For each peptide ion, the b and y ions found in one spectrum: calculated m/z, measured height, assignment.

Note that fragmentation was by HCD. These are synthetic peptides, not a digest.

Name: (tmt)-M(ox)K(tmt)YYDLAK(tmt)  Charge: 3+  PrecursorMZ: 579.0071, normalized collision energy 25
1001.551 [4.00] y6
838.487 [7.00] y5
680.373 [10.00] b7++
679.908 [10.00] y7++
675.424 [15.00] y4
644.854 [15.00] b6++
588.312 [100.00] b5++
560.397 [68.02] y3
530.799 [16.00] b4++
449.267 [11.00] b3++
447.313 [14.00] y2
377.206 [3.00] b1
376.276 [10.00] y1
367.735 [6.00] b2++

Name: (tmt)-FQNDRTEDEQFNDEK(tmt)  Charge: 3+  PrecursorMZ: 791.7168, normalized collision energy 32
1483.675 [2.00] y10
1364.628 [3.00] b9
1253.585 [5.00] y8
1235.585 [4.00] b8
1138.558 [33.01] y7
1120.558 [5.00] b7
1009.515 [11.00] y6
999.437 [16.00] b14++
998.956 [9.00] y14++
934.927 [56.98] y13++
881.457 [16.00] y5
877.905 [8.00] y12++
877.403 [7.00] b12++
820.381 [45.00] b11++
746.847 [15.00] b10++
734.367 [41.99] b4
682.818 [18.01] b9++
620.345 [12.00] y3
618.296 [100.00] b8++
569.783 [8.00] y7++
560.783 [12.00] b7++
505.318 [45.00] y2
496.262 [3.00] b6++
445.738 [4.00] b5++
377.239 [6.00] b1
376.276 [18.01] y1

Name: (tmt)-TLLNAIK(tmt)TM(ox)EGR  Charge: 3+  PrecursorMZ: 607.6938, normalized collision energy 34
855.550 [10.00] b6
823.981 [14.28] b11++
795.470 [18.57] b10++
745.932 [8.57] y11++
742.466 [27.15] b5
730.949 [4.28] b9++
689.390 [8.57] y10++
671.429 [28.56] b4
657.431 [22.85] b8++
632.848 [4.28] y9++
606.908 [62.84] b7++
575.826 [4.28] y8++
557.386 [32.86] b3
483.766 [2.86] y6++
444.302 [30.00] b2
361.183 [7.14] y3
331.218 [27.15] b1
232.140 [100.00] y2
175.119 [31.42] y1

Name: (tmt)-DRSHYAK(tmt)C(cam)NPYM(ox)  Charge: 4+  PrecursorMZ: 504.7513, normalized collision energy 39
795.914 [3.00] b9++
725.389 [1.00] b4
658.877 [1.00] b7++
563.296 [8.00] b10+++
530.945 [100.00] b9+++
492.931 [12.00] b8+++
480.248 [2.00] b6++
444.730 [4.00] b5++
439.587 [17.00] b7+++
426.169 [3.00] y3
363.198 [10.00] b4++
345.197 [5.00] b1
329.117 [4.00] y2
320.501 [2.00] b6+++
296.822 [1.00] b5+++
294.669 [2.00] b3++
251.153 [2.00] b2++
166.053 [18.99] y1

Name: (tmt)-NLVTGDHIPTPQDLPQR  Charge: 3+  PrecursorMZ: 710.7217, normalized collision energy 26
1164.637 [2.00] y10
1079.605 [5.00] b8
1051.553 [56.01] y9
966.521 [9.00] b7
954.500 [2.00] y8
853.453 [9.00] y7
829.462 [22.00] b6
809.425 [3.00] b13++
657.413 [1.00] b4
639.356 [3.00] b10++
628.341 [1.00] y5
582.822 [2.00] y10++
556.366 [3.00] b3
540.306 [33.01] b8++
513.314 [10.00] y4
483.764 [100.00] b7++
477.754 [1.00] y8++
457.297 [1.00] b2
427.230 [11.00] y7++
400.230 [3.00] y3
175.119 [1.00] y1

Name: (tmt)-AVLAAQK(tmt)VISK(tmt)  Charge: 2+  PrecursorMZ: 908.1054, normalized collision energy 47
1239.819 [2.00] b8
1231.814 [1.00] y7
1140.750 [5.00] b7
1032.718 [2.00] y5
783.493 [12.00] b6
675.460 [7.00] y4
655.434 [20.00] b5
620.413 [2.00] b8++
584.397 [42.99] b4
576.392 [9.00] y3
570.879 [4.00] b7++
513.360 [52.98] b3
463.308 [18.01] y2
400.276 [83.98] b2
376.276 [16.00] y1
301.207 [100.00] b1

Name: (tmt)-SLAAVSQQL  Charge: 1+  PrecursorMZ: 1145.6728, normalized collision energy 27
1014.578 [43.99] b8
886.520 [32.01] b7
829.478 [1.00] y8
758.461 [34.01] b6
716.394 [2.00] y7
671.429 [100.00] b5
645.357 [2.00] y6
572.361 [56.01] b4
501.323 [30.00] b3
475.251 [2.00] y4
430.286 [15.00] b2
388.219 [1.00] y3
317.202 [6.00] b1
260.160 [2.00] y2

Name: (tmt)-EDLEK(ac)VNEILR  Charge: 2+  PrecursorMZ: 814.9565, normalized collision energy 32
1454.794 [7.00] b10
1341.710 [10.00] b9
1270.700 [17.00] y10
1228.626 [25.00] b8
1155.673 [42.99] y9
1099.583 [9.00] b7
1042.589 [14.00] y8
985.540 [26.00] b6
913.547 [25.00] y7
886.472 [40.99] b5
743.441 [13.00] y6
716.366 [37.99] b4
671.359 [3.00] b9++
644.373 [13.00] y5
614.817 [37.01] b8++
587.324 [18.01] b3
550.295 [5.00] b7++
530.330 [4.00] y4
493.274 [12.00] b6++
474.240 [100.00] b2
443.740 [18.01] b5++
401.287 [33.01] y3
359.213 [36.01] b1
288.203 [8.00] y2
175.119 [62.99] y1

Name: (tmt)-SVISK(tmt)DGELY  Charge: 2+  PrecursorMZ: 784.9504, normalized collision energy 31
1274.736 [2.00] b8
1252.699 [14.00] y9
1153.630 [21.00] y8
1040.546 [26.00] y7
953.514 [7.00] y6
694.414 [71.00] b9++
637.871 [100.00] b8++
616.387 [5.00] b4
573.350 [9.00] b7++
544.839 [100.00] b6++
529.355 [17.00] b3
487.326 [11.00] b5++
416.271 [18.99] b2
317.202 [13.00] b1
295.165 [2.00] y2
182.081 [1.00] y1

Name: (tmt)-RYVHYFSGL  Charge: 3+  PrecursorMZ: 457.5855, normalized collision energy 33
948.525 [1.00] b5
785.462 [8.00] b4
648.403 [3.00] b3
620.327 [26.00] b8++
591.817 [20.00] b7++
548.300 [31.01] b6++
474.766 [79.00] b5++
393.235 [100.00] b4++
386.271 [2.00] b1
324.705 [2.00] b3++
276.155 [4.00] y3
189.123 [23.00] y2
132.102 [35.01] y1

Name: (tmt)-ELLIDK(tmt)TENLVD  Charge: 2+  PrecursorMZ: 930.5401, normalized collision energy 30
1388.783 [5.00] y10
1275.699 [7.00] y9
1170.750 [1.00] b6
1162.615 [8.00] y8
1047.588 [18.01] y7
864.021 [91.99] b11++
814.487 [100.00] b10++
813.492 [30.00] b5
757.945 [58.01] b9++
700.924 [21.00] b8++
698.465 [12.00] b4
636.402 [10.00] b7++
585.879 [8.00] b6++
585.381 [17.00] b3
472.297 [15.00] b2
359.213 [18.99] b1